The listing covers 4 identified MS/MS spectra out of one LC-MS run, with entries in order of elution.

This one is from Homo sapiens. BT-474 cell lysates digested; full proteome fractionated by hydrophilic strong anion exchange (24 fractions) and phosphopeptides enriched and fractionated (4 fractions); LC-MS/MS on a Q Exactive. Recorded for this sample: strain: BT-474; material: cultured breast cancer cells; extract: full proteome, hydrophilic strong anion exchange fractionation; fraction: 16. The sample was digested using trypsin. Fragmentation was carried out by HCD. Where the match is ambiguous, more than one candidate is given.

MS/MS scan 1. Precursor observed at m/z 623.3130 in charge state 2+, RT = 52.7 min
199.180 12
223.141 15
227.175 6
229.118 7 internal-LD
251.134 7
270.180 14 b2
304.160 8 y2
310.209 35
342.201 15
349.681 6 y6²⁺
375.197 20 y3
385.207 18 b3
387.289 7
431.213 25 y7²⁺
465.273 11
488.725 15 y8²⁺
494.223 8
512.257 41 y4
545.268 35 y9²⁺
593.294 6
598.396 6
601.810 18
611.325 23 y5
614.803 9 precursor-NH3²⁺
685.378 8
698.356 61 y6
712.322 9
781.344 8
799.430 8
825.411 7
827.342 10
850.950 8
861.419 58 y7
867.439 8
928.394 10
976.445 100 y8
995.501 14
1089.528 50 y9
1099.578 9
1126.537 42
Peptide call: [Carbamyl]-ILDYSVHAER [0.99]
Precursor mass error: -2.8 ppm
Explained intensity: 63%
Residues whose order the peaks leave open: E9-R10

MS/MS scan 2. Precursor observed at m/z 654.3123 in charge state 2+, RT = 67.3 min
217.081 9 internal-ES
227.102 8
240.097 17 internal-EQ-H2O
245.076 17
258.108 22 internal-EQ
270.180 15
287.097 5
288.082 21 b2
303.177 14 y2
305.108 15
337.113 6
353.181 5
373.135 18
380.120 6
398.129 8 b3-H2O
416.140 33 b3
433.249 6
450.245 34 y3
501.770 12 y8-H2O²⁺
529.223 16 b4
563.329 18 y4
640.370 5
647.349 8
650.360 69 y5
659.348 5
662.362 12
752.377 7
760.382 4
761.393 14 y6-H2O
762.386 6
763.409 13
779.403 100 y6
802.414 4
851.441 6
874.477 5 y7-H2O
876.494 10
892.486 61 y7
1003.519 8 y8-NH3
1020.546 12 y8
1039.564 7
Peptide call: [Carbamyl]-DEQLESLFQR [0.99]
Precursor mass error: -4.0 ppm
Explained intensity: 72%
Residues whose order the peaks leave open: D1-E2, Q9-R10

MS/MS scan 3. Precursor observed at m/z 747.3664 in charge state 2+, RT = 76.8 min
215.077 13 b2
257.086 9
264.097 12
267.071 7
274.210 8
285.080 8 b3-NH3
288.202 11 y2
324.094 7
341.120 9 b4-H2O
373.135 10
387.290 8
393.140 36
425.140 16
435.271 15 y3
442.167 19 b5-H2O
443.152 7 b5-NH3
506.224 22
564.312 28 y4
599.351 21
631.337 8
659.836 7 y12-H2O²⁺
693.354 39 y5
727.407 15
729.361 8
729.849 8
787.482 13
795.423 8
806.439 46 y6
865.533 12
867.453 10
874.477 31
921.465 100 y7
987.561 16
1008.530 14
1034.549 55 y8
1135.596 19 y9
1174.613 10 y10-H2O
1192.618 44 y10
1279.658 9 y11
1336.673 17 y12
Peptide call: [Carbamyl]-NGSGTLDLEEFLR [0.99]
Precursor mass error: +1.6 ppm
Explained intensity: 61%
Residues whose order the peaks leave open: L12-R13

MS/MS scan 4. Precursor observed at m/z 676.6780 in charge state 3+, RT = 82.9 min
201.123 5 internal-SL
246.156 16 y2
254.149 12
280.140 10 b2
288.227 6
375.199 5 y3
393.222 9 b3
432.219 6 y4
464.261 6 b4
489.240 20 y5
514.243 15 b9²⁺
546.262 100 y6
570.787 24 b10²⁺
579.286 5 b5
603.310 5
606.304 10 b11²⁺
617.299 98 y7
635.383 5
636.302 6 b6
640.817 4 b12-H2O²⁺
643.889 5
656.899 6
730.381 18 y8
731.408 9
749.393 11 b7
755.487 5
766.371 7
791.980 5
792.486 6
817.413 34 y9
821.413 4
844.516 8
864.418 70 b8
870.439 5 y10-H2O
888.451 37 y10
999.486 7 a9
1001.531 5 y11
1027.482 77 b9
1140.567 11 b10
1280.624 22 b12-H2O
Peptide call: [Carbamyl]-VHIADGLDYIASLAGGGEAR [0.99]
Precursor mass error: +2.4 ppm
Explained intensity: 89%
Residues whose order the peaks leave open: V1-H2, A19-R20